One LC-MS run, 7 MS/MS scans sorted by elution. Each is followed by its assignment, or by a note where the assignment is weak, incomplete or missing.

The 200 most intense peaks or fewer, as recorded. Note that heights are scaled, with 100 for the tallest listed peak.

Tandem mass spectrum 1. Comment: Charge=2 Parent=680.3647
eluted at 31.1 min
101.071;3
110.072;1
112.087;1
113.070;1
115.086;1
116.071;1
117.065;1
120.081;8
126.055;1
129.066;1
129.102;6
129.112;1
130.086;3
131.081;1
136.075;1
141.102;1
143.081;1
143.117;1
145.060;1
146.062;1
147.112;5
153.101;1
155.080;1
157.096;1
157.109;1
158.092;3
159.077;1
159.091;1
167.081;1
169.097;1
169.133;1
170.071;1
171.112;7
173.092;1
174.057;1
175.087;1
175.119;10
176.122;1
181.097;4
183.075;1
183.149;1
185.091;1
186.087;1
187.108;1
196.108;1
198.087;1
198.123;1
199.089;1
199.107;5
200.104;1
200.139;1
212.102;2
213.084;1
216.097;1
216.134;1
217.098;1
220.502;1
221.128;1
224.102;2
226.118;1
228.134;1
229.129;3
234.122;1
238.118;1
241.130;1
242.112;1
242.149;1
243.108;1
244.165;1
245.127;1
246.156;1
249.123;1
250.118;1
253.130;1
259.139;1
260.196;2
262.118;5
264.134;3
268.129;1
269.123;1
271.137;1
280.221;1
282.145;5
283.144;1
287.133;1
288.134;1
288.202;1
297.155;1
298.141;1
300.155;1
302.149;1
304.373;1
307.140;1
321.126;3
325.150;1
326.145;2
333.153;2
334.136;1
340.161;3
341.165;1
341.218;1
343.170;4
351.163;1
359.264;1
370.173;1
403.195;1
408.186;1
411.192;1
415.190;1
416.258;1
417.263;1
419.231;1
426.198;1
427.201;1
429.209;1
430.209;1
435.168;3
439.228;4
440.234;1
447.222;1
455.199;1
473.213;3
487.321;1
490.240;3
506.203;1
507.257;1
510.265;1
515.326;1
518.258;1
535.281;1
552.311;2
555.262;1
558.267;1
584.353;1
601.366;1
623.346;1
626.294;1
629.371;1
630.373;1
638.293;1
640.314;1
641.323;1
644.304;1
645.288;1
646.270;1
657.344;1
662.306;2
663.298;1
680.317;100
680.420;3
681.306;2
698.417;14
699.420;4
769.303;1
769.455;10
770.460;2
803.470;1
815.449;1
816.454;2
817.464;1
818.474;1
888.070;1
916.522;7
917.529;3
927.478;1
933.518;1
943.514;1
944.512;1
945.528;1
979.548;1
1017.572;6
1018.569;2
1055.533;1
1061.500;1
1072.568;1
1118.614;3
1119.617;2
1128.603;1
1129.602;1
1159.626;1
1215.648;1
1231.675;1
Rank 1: GAP(+15.99)TTFAPNQVIK - favoured, 65%; else other - outside chance, 35%
Peaks accounted for:
a2: 101.07
imm. F: 120.08
b2: 129.07
y1-18: 129.10
y1-17: 130.09
y1: 147.11
b3-18: 224.10
b3: 242.11
y2: 260.20
b4-18: 325.15
int PNQ: 340.16
int PNQ iso1: 341.17
int QVI: 341.22
y3: 359.26
b5-18: 426.20
b5-18 iso1: 427.20
int FAPN: 430.21
int PNQV: 439.23
int PNQV iso1: 440.23
y4: 487.32
int PNQVI: 552.31
y5: 601.37
b7-18: 644.30
b7: 662.31
y6: 698.42
y6 iso1: 699.42
y7: 769.46
y7 iso1: 770.46
y8: 916.52
y8 iso1: 917.53
y9: 1017.57
y9 iso1: 1018.57
y10: 1118.61
y10 iso1: 1119.62
y11: 1231.68

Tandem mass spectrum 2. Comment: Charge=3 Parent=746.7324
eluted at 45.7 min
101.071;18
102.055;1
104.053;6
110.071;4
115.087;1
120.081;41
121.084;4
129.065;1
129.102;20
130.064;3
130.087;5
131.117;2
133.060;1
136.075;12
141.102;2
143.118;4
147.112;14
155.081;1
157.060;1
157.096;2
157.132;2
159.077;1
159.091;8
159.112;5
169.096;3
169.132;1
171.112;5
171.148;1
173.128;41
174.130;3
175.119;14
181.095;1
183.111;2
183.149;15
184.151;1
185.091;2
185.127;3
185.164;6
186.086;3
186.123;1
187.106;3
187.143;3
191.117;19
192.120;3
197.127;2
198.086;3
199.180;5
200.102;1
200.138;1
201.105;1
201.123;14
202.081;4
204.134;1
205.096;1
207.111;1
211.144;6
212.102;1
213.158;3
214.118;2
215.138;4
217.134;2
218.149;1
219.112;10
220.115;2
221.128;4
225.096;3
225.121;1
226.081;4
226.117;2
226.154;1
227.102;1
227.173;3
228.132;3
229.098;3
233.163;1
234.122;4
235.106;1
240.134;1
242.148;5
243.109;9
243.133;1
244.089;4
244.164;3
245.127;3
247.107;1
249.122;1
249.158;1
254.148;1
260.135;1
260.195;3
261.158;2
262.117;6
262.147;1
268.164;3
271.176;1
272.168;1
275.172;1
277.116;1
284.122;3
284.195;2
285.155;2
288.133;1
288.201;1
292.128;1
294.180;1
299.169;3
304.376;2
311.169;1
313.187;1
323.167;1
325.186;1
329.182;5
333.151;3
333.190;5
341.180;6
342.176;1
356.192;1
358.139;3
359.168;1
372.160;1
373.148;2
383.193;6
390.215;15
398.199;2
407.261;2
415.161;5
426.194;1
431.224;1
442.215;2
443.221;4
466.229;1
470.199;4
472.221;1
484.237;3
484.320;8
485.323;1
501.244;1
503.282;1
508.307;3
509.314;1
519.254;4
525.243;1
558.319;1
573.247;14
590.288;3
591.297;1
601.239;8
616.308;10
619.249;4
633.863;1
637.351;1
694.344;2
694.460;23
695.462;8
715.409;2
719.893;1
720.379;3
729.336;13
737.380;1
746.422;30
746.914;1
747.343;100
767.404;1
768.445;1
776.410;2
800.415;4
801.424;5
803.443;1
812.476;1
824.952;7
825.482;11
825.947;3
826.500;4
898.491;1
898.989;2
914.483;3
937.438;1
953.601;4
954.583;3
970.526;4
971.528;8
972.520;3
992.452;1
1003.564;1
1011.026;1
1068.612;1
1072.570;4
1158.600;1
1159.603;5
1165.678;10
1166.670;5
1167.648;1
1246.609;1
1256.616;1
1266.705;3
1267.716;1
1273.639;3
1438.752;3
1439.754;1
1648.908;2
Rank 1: unassigned

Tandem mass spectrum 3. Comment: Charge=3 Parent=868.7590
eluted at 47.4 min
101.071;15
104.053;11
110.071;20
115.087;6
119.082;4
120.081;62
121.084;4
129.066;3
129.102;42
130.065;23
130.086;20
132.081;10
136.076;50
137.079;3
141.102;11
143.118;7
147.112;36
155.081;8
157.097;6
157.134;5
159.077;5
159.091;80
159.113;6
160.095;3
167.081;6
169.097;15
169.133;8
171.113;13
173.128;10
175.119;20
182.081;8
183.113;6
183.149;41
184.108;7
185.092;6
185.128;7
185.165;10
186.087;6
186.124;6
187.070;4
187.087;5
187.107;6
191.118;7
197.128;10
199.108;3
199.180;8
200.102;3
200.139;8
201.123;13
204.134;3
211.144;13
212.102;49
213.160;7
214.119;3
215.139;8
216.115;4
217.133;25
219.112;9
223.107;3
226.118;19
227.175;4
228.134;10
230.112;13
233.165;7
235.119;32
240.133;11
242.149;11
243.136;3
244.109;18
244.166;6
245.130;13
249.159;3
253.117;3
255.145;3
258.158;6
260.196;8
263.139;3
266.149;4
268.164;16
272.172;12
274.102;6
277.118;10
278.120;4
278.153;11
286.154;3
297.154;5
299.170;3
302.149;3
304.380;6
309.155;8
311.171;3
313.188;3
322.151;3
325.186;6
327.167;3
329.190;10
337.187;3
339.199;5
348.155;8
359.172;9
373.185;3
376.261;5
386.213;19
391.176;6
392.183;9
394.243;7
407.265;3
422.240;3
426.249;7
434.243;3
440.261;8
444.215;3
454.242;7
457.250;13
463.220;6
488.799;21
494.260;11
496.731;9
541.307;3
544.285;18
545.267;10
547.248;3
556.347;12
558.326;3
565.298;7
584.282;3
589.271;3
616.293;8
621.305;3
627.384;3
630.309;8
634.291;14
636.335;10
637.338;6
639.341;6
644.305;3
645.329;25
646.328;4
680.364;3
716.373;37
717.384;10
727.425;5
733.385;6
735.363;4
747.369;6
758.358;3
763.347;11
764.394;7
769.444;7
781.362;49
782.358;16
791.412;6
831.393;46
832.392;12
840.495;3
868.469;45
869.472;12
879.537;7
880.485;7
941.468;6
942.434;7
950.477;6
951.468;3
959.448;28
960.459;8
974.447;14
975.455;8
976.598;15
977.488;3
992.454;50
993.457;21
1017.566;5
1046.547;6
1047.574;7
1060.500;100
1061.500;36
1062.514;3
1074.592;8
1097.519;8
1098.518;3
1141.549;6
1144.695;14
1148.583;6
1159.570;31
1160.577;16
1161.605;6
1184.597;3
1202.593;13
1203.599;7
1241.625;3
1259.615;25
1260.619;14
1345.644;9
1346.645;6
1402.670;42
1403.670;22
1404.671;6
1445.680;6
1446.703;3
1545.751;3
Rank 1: unassigned

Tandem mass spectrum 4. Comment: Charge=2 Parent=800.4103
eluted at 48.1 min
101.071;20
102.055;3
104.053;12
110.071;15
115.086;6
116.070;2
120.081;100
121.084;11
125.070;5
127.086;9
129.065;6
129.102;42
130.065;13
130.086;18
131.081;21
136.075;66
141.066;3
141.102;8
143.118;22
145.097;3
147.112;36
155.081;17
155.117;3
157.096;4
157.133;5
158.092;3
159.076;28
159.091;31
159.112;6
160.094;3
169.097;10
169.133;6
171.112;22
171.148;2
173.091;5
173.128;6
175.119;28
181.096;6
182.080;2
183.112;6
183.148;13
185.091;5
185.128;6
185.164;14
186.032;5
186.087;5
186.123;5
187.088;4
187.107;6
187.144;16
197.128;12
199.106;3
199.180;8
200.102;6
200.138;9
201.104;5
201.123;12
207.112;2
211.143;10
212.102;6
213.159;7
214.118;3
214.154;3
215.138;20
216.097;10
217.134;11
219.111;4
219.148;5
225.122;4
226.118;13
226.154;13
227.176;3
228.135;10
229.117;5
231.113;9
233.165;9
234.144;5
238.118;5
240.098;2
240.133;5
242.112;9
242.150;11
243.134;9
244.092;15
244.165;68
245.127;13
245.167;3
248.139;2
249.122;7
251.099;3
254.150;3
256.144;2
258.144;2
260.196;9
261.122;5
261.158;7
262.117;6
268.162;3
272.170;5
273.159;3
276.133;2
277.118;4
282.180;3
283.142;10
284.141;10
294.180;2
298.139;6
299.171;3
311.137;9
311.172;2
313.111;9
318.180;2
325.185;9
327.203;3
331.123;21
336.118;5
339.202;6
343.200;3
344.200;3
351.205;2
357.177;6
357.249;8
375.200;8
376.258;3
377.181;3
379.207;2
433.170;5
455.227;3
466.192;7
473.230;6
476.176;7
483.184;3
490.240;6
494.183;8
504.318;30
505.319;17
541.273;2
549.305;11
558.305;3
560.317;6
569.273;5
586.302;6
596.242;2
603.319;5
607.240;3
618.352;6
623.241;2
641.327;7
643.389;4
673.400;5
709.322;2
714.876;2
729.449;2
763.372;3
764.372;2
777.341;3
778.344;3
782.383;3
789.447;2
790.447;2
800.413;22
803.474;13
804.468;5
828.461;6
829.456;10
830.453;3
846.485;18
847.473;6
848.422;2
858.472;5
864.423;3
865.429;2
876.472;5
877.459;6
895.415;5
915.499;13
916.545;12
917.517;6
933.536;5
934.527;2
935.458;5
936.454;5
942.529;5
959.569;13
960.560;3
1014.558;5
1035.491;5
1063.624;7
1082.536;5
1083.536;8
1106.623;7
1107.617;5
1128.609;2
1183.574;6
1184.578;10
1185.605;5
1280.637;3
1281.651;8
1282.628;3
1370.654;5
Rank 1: SAGDYFLGK(+43.01)NFLPK - probable, 90%
Modified residues: carbamylation on K9 | Molecular formula: C75H110N18O21 | Matched intensity: 39% | Order not shown by the fragments: S1-A2
Peaks accounted for:
imm. F: 120.08
imm. F iso1: 121.08
y1-18: 129.10
y1-17: 130.09
a2: 131.08
imm. Y: 136.08
b2-18: 141.07
y1: 147.11
b2: 159.08
b3: 216.10
y2-18: 226.15
int AGD: 244.09
y2: 244.17
y2 iso1: 245.17
b4-18: 313.11
int FLG: 318.18
b4: 331.12
int GDY: 336.12
y3: 357.25
int NFL: 375.20
a5: 466.19
b5-18: 476.18
int GDYF: 483.18
int GK(+43.01)NF: 490.24
b5: 494.18
y4: 504.32
y4 iso1: 505.32
y5: 618.35
b6-18: 623.24
y6: 789.45
y6 iso1: 790.45
p^2: 800.41
y7-17: 829.46
y7-17 iso1: 830.45
y7: 846.49
y8-17: 942.53
y8: 959.57
y9: 1106.62
y9 iso1: 1107.62

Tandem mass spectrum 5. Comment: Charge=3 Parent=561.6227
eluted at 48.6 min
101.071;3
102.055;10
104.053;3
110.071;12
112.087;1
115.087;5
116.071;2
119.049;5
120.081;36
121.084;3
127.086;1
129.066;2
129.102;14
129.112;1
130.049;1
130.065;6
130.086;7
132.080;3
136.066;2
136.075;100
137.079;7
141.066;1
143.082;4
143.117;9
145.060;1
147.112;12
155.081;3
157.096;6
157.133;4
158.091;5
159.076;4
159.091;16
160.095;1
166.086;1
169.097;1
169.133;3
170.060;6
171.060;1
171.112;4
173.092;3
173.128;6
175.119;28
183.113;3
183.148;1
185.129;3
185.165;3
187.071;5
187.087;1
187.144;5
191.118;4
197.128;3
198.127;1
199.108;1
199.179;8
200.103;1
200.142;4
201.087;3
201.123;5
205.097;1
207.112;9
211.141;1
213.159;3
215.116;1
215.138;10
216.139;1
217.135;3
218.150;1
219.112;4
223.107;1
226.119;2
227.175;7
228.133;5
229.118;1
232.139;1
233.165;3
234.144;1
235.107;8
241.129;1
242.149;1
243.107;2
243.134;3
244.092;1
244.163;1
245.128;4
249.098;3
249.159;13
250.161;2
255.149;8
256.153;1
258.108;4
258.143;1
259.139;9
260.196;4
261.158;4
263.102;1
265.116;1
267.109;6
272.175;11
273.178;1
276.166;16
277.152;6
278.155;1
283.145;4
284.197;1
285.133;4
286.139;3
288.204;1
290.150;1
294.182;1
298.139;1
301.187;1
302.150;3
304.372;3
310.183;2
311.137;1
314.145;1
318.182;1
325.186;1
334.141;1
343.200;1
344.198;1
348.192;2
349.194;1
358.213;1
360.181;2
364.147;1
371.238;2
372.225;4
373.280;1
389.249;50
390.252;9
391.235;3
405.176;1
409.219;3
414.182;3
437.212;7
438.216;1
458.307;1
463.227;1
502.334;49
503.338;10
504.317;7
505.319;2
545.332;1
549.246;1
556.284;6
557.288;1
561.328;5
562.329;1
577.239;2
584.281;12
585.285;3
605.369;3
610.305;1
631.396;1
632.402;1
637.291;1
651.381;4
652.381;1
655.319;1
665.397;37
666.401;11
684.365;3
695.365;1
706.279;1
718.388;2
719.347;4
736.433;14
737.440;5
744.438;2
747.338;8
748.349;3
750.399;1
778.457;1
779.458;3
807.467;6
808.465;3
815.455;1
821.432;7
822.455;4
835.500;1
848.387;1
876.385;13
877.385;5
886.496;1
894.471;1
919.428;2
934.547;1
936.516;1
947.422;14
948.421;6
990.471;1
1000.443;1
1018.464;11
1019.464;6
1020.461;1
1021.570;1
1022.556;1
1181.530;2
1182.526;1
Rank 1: no peptide assigned

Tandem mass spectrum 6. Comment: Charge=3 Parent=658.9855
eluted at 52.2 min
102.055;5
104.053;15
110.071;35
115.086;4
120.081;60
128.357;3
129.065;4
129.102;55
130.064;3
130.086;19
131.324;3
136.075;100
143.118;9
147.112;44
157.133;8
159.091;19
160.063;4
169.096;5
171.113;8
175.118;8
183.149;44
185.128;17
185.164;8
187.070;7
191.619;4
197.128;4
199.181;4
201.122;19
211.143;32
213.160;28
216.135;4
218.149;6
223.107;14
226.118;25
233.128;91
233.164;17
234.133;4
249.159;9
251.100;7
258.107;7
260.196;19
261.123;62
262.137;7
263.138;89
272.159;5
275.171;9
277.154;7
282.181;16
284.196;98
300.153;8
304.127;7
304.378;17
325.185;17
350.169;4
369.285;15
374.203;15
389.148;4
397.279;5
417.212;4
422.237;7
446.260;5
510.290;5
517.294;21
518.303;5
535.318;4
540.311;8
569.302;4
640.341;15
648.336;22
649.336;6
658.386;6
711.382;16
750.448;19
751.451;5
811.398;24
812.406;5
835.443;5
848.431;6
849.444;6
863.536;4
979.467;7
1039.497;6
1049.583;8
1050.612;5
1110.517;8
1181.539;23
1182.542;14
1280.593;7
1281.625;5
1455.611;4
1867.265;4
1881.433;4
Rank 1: PYLASYVSDMHAAFFGAK - secure, 99%
Modified residues: none | Molecular formula: C93H131N21O25S | Matched intensity: 44% | Order not shown by the fragments: P1-Y2, A4-Y6, S8-D9
Peaks accounted for:
imm. M: 104.05
imm. H: 110.07
imm. F: 120.08
y1-18: 129.10
y1-17: 130.09
imm. Y: 136.08
y1: 147.11
y2-17: 201.12
y2: 218.15
a2: 233.13
a2 iso1: 234.13
b2: 261.12
int LAS: 272.16
y3: 275.17
int SYV: 350.17
b3: 374.20
y4: 422.24
y5: 569.30
y6: 640.34
y7: 711.38
y8: 848.43
y9: 979.47
y11: 1181.54
y11 iso1: 1182.54
y12: 1280.59

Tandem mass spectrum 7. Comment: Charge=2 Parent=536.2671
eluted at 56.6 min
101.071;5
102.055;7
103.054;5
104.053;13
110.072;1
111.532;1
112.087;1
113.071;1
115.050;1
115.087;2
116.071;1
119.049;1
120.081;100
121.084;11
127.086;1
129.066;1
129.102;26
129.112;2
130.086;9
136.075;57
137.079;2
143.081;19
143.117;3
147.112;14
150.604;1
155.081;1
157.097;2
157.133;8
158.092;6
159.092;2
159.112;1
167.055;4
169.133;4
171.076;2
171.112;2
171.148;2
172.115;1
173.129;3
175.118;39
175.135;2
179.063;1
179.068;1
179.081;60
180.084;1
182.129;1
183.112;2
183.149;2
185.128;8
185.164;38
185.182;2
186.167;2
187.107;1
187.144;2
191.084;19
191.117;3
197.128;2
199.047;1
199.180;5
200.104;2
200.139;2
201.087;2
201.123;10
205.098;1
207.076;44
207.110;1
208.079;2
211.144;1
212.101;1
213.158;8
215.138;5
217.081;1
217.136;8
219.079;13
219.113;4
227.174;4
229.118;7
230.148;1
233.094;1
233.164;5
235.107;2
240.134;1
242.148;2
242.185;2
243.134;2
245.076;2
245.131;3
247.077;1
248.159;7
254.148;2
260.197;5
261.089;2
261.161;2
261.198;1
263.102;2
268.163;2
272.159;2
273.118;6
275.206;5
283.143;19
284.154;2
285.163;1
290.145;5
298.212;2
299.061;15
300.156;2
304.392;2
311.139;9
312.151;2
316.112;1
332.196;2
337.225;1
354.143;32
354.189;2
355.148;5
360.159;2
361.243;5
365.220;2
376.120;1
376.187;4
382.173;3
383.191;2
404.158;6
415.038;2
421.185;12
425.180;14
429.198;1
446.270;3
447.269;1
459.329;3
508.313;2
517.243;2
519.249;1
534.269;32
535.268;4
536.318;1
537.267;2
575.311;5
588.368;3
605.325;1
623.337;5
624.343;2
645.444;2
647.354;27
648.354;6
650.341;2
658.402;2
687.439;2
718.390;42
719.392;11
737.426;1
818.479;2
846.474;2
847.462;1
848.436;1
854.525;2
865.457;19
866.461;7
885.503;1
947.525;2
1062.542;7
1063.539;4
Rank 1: (+43.01)-YFAILMDR - probable, 90%
Modified residues: carbamylation on the N-terminus | Molecular formula: C49H74N12O13S | Matched intensity: 58% | Order not shown by the fragments: none
Peaks accounted for:
imm. M: 104.05
imm. R-17: 112.09
imm. F: 120.08
imm. F iso1: 121.08
imm. R: 129.11
imm. Y: 136.08
imm. Y iso1: 137.08
int AI-28: 157.13
y1-17: 158.09
y1: 175.12
a1: 179.08
a1 iso1: 180.08
int AI: 185.13
int FA-28: 191.12
int IL-28: 199.18
b1: 207.08
b1 iso1: 208.08
int LM-28: 217.14
int FA: 219.11
int IL: 227.17
int LM: 245.13
y2-17: 273.12
y2: 290.15
int AIL: 298.21
int FAI: 332.20
b2: 354.14
b2 iso1: 355.15
int LMD: 360.16
y3-17: 404.16
y3: 421.19
b3: 425.18
y4-17: 517.24
y4: 534.27
y4 iso1: 535.27
y5: 647.35
y5 iso1: 648.35
y6: 718.39
y6 iso1: 719.39
y7-17: 848.44
y7: 865.46
y7 iso1: 866.46

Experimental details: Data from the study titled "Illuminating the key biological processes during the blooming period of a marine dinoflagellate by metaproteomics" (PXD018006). Biological source: Prorocentrum donghaiense. Experimental condition: material: cells (field phytoplankton); setting: coastal sea, dinoflagellate bloom area; extract: tryptic peptides, high-pH reversed-phase fraction. The digestion used trypsin. Mass spectrometer: Q Exactive HF. Fragmentation method: HCD.